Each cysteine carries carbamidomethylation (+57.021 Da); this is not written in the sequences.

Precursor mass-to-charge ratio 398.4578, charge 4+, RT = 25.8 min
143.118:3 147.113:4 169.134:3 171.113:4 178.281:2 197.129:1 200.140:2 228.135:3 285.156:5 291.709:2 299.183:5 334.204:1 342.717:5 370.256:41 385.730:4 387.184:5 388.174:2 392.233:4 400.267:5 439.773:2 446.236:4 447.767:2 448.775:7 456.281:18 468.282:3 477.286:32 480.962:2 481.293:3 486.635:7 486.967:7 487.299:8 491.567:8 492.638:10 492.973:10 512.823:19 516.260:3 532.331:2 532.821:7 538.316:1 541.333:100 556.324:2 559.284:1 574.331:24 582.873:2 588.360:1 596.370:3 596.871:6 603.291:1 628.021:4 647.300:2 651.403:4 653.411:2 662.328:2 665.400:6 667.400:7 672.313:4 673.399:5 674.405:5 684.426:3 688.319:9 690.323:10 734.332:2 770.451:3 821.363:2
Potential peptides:
1. MMRLDSSPVSSPRK [0.90]
PTMs: none
Formula: C65H115N21O21S2
Calculated mass: 1589.8018 Da
Share of listed intensity explained: 13%
From protein: Zinc finger C3H1 domain-containing protein (ZFC3H1, O60293)
Species: Homo sapiens
Neutral mass: 1589.802 Da
Order not fixed by the main ion series: M1-D5, P12-R13
Matched peaks:
147.113 y(1)
400.267 y(3)
487.299 y(4)
574.331 y(5)
673.399 y(6)
770.451 y(7)
385.730 y(7)^2
647.300 b(5)
734.332 b(6)
821.363 b(7)
556.324 y(5)-H2O

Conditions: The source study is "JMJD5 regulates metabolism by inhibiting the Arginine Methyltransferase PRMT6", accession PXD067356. Species listed for the study: Homo sapiens and Mus musculus. Conditions of this sample: genotype: JMJD5 wild type. Protein cleavage by trypsin. How were the spectra acquired? On Orbitrap Fusion Lumos, using HCD.